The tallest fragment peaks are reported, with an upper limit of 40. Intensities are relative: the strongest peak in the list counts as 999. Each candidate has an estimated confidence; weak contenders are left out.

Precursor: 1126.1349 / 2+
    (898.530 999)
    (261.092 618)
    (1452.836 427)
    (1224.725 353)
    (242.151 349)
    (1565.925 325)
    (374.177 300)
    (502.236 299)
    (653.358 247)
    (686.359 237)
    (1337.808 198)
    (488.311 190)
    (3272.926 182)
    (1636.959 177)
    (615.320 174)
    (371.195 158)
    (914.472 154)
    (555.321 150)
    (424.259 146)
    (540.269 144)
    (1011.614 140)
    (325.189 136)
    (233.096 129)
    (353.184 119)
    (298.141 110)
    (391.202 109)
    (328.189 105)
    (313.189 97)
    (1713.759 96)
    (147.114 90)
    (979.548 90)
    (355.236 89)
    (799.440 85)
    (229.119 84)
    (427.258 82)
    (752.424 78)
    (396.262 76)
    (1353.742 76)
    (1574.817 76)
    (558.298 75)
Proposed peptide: MELQLALDLVNIPEAIELVK
Chance of being right: 0.99
Modified residues: none
Chemical formula: C102H175N23O31S
Monoisotopic mass: 2250.2545 Da
Mass error: +0.3 ppm
Share of listed intensity explained: 88%
Backbone bonds with an ion: 12 of 19
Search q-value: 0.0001
From protein: 3-hexulose-6-phosphate synthase (hxlA, P42405)
Position in protein: 1-20
Species: Bacillus subtilis
Order not shown by the fragments: M1-E2, V10-N11, P13-I16, E17-V19
Identified fragments:
147.114: y1
488.311: y4
898.530: y8
1011.614: y9
1224.725: y11
1337.808: y12
1452.836: y13
1565.925: y14
1636.959: y15
261.092: b2
374.177: b3
502.236: b4
615.320: b5
686.359: b6
799.440: b7
914.472: b8
1353.742: b12
233.096: a2
229.119: internal-LD
242.151: internal-LQ
298.141: internal-PEA
313.189: internal-QLA
325.189: internal-NIP
328.189: internal-DLV
353.184: internal-ELQ-18
355.236: internal-LQL
371.195: internal-ELQ
424.259: internal-VNIP
427.258: internal-AIEL
540.269: internal-PEAIE
653.358: internal-PEAIEL

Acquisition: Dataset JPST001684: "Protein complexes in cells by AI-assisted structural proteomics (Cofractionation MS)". The specimen is from Bacillus subtilis subsp. subtilis str. 168. Recorded for this sample: strain: 168. Digest: trypsin. Measured on Q Exactive.